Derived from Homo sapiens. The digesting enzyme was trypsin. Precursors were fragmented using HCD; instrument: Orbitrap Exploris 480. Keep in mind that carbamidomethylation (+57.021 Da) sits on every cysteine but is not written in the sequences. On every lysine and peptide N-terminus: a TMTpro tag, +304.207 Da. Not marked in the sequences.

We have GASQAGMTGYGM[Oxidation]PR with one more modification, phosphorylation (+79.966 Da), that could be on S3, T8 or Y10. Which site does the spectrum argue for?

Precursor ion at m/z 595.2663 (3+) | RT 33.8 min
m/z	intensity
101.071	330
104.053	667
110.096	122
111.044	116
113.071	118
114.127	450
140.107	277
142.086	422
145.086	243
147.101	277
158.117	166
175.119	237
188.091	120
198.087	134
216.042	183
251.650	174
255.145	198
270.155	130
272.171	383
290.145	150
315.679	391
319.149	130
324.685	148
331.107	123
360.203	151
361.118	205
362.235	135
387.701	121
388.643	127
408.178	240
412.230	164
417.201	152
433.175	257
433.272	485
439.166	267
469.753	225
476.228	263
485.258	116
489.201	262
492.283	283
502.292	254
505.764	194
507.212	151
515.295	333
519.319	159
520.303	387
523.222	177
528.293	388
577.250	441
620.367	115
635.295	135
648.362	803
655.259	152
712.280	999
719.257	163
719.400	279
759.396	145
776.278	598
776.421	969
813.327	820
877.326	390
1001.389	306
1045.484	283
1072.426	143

The modification sits at Y10, so the peptide is GASQAGMTGY[Phospho]GM[Oxidation]PR. Y10, not T8, is consistent with y6 2+ at 388.643, y5 at 719.257 and y6 at 776.278. The fragment evidence, b4 at 648.362, y6 at 776.278 and b6 at 776.421, agrees with Y10 but not with S3.

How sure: 99%
Ion assignments:
| m/z | ion |
|---|---|
| 175.12 | y1 |
| 272.17 | y2 |
| 476.23 | y4 |
| 719.26 | y5 |
| 776.28 | y6 |
| 388.64 | y6 2+ |
| 877.33 | y7 |
| 439.17 | y7 2+ |
| 362.24 | b1 |
| 433.27 | b2 |
| 520.30 | b3 |
| 648.36 | b4 |
| 719.40 | b5 |
| 776.42 | b6 |
| 255.15 | y2-NH3 |
| 412.23 | y4-CH4SO |
| 655.26 | y5-CH4SO |
| 712.28 | y6-CH4SO |
| 813.33 | y7-CH4SO |
| 1001.39 | y9-CH4SO |
| 1072.43 | y10-CH4SO |
| 502.29 | b3-H2O |
| 759.40 | b6-NH3 |
| 620.37 | a4 |
| 101.07 | imm. Q |
| 104.05 | imm. M |
| 216.04 | imm. Y(ph) |